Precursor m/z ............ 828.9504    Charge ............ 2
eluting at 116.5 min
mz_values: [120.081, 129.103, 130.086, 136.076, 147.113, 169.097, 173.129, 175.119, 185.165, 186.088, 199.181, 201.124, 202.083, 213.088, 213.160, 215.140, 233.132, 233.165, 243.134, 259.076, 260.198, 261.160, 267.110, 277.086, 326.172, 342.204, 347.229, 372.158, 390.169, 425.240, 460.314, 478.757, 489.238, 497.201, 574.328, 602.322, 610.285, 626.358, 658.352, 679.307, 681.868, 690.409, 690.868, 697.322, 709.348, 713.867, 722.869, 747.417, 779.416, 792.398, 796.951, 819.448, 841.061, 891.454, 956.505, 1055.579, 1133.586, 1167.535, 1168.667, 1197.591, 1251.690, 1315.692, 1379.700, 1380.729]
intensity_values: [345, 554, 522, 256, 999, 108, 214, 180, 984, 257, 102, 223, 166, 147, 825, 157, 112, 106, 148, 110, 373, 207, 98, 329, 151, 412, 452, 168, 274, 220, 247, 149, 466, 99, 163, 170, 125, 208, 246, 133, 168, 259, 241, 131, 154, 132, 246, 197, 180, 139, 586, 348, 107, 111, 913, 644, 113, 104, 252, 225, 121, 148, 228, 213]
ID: VLEM[+15.9949]IVHETELSIK (confident)
Modified residues: oxidation on M4
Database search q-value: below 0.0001
From protein: Importin N-terminal domain-containing protein (imb-3, Q9N5V3)
Residues: 88-101
Organism: Caenorhabditis elegans
Residues whose order the peaks leave open: T9-E10
Fragment matches: 147.11 y1, 185.17 a2, 956.51 y8, 213.16 b2, 1055.58 y9, 796.95 parent-CH4SO^2, 129.10 y1-H2O, 130.09 y1-NH3, 489.24 b4, 347.23 y3, 342.20 b3, 260.20 y2, 819.45 y7, 277.09 internal EM[+15.9949], 390.17 internal LEM[+15.9949], 690.41 y6, 1168.67 y10, 460.31 y4, 658.35 y11^2, 722.87 y12^2, 1379.70 b12-H2O, 1197.59 b10, 201.12 internal LS, 425.24 b4-CH4SO, 173.13 internal LS-CO, 747.42 y13-CH4SO^2, 779.42 y13^2, 602.32 b5, 372.16 internal LEM[+15.9949]-H2O, 574.33 a5, 215.14 internal LE-CO, 478.76 y8^2, 243.13 internal LE, 1315.69 y11, 713.87 y12-H2O^2, 1251.69 y11-CH4SO, 1133.59 b10-CH4SO, 259.08 internal EM[+15.9949]-H2O, 497.20 internal HETE, 267.11 internal HE

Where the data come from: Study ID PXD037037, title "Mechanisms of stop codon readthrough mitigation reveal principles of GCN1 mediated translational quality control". Species listed for the study: Caenorhabditis elegans and Homo sapiens. The sample was digested using trypsin. Setup: Q Exactive HF, HCD.